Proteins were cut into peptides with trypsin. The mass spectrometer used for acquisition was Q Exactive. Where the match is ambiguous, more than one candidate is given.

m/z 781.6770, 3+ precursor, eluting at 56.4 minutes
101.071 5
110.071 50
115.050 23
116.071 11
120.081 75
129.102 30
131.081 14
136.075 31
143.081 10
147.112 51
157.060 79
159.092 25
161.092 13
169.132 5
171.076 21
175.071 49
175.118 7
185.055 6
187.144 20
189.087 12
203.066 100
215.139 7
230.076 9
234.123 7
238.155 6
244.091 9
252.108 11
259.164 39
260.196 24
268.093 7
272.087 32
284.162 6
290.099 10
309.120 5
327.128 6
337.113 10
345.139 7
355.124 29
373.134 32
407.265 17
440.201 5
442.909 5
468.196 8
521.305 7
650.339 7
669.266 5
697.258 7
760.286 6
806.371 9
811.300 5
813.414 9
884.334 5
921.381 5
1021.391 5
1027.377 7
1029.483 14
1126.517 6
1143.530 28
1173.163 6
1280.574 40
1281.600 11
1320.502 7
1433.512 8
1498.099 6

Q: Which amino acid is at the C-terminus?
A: That is lysine (K).

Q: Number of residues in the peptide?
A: 20 residues long.

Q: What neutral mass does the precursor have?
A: 2342.009 Da; that is (m/z − 1.00728) times 3.

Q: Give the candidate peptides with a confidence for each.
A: SDSTLNDSGWHNTDYENFIK - very strong

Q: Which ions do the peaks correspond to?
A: 110.07 = immonium H, 120.08 = immonium F, 129.10 = y1-H2O+, 136.08 = immonium Y, 147.11 = y1+, 159.09 = immonium W, 161.09 = int(ST-CO), 171.08 = int(ST-H2O), 175.07 = a2+, 185.06 = b2-H2O+, 187.14 = int(TL-CO), 189.09 = int(ST), 203.07 = b2+, 215.14 = int(TL), 230.08 = int(ND), 244.09 = int(EN), 252.11 = int(HN), 260.20 = y2+, 272.09 = b3-H2O+, 290.10 = b3+, 373.13 = b4-H2O+, 407.27 = y3+, 468.20 = int(SGWH), 521.31 = y4+, 650.34 = y5+, 813.41 = y6+, 1029.48 = y8+, 1126.52 = y9-NH3+, 1143.53 = y9+, 1280.57 = y10+

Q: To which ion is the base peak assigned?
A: Ion b2+ is the peak at m/z 203.066: the first 2 residues (SD), charge 1+.